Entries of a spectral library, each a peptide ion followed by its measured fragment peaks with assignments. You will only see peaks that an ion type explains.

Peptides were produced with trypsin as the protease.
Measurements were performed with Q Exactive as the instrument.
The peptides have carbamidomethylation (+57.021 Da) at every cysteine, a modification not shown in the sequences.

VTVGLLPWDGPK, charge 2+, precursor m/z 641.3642
1. mz 699.345 abund 1000 [y6]
2. mz 301.187 abund 680 [y3]
3. mz 173.128 abund 494 [a2]
4. mz 201.123 abund 307 [b2]
5. mz 183.113 abund 298 [b2-H2O]
6. mz 416.214 abund 262 [y4]
7. mz 399.165 abund 255 [internal PWD]
8. mz 982.535 abund 211 [y9]
9. mz 812.429 abund 201 [y7]
10. mz 270.181 abund 157 [internal VGL]
11. mz 258.145 abund 144 [internal TVG]
12. mz 681.335 abund 124 [y6-H2O]
13. mz 602.293 abund 109 [y5]
14. mz 456.187 abund 100 [internal PWDG]
15. mz 244.165 abund 94 [y2]
16. mz 256.144 abund 87 [internal PW-CO]
17. mz 129.102 abund 84 [y1-H2O]
18. mz 284.138 abund 74 [internal PW]
19. mz 147.113 abund 62 [y1]
20. mz 371.229 abund 61 [internal TVGL]
21. mz 155.081 abund 60 [internal GP]
22. mz 282.180 abund 60 [b3-H2O]
23. mz 1081.606 abund 58 [y10]
24. mz 171.113 abund 55 [internal GL]
25. mz 226.154 abund 45 [y2-H2O]
26. mz 127.087 abund 42 [internal GP-CO]
27. mz 157.097 abund 41 [internal VG]
28. mz 357.213 abund 41 [b4]
29. mz 143.118 abund 40 [internal GL-CO]
Match probability: 0.99

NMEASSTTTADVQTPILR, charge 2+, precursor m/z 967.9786
1. mz 826.514 abund 1000 [y7]
2. mz 246.090 abund 983 [b2]
3. mz 375.133 abund 861 [b3]
4. mz 175.119 abund 809 [y1]
5. mz 1489.785 abund 715 [y14]
6. mz 1214.674 abund 677 [y11]
7. mz 498.340 abund 661 [y4]
8. mz 218.096 abund 606 [a2]
9. mz 1113.631 abund 564 [y10]
10. mz 1402.752 abund 533 [y13]
11. mz 1012.580 abund 490 [y9]
12. mz 941.541 abund 486 [y8]
13. mz 1315.720 abund 477 [y12]
14. mz 1560.826 abund 383 [y15]
15. mz 229.064 abund 301 [b2-NH3]
16. mz 727.449 abund 295 [y6]
17. mz 599.385 abund 292 [y5]
Match probability: 0.99

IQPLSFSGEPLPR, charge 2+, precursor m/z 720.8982
1. mz 1199.642 abund 1000 [y11]
2. mz 989.505 abund 731 [y9]
3. mz 183.149 abund 605 [internal PL-CO]
4. mz 482.309 abund 534 [y4]
5. mz 120.081 abund 470 [imm F]
6. mz 242.150 abund 332 [b2]
7. mz 755.405 abund 285 [y7]
8. mz 201.123 abund 283 [internal LS]
9. mz 211.144 abund 273 [internal PL]
10. mz 902.472 abund 257 [y8]
11. mz 255.145 abund 225 [y2-NH3]
12. mz 175.119 abund 209 [y1]
13. mz 1102.588 abund 203 [y10]
14. mz 225.123 abund 194 [b2-NH3]
15. mz 298.176 abund 164 [internal PLS]
16. mz 668.374 abund 151 [y6]
17. mz 272.172 abund 120 [y2]
18. mz 183.114 abund 110 [internal LS-H2O]
Match probability: 0.99

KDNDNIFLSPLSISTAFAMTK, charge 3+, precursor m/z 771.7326
1. mz 120.081 abund 1000 [imm F]
2. mz 700.326 abund 520 [b6]
3. mz 183.149 abund 491 [internal PL-CO]
4. mz 280.165 abund 457 [internal LSP-H2O]
5. mz 856.422 abund 414 [y8]
6. mz 298.175 abund 308 [internal LSP]
7. mz 129.102 abund 302 [y1-H2O]
8. mz 211.144 abund 299 [internal PL]
9. mz 450.238 abund 288 [y4]
10. mz 248.160 abund 287 [y2]
11. mz 379.200 abund 284 [y3]
12. mz 201.123 abund 272 [internal LS]
13. mz 847.393 abund 249 [b7]
14. mz 173.128 abund 242 [internal LS-CO]
15. mz 1056.539 abund 219 [y10]
16. mz 597.306 abund 212 [y5]
17. mz 147.113 abund 209 [y1]
18. mz 304.130 abund 186 [internal AMT]
19. mz 1047.510 abund 185 [b9]
20. mz 668.344 abund 174 [y6]
21. mz 769.390 abund 173 [y7]
22. mz 587.241 abund 158 [b5]
23. mz 1029.500 abund 145 [b9-H2O]
24. mz 672.332 abund 144 [a6]
25. mz 219.113 abund 143 [internal AF]
26. mz 683.299 abund 128 [b6-NH3]
27. mz 960.477 abund 116 [b8]
28. mz 969.507 abund 111 [y9]
29. mz 290.150 abund 110 [y5-H2O 2+]
30. mz 570.215 abund 108 [b5-NH3]
31. mz 130.086 abund 105 [y1-NH3]
Match probability: 0.99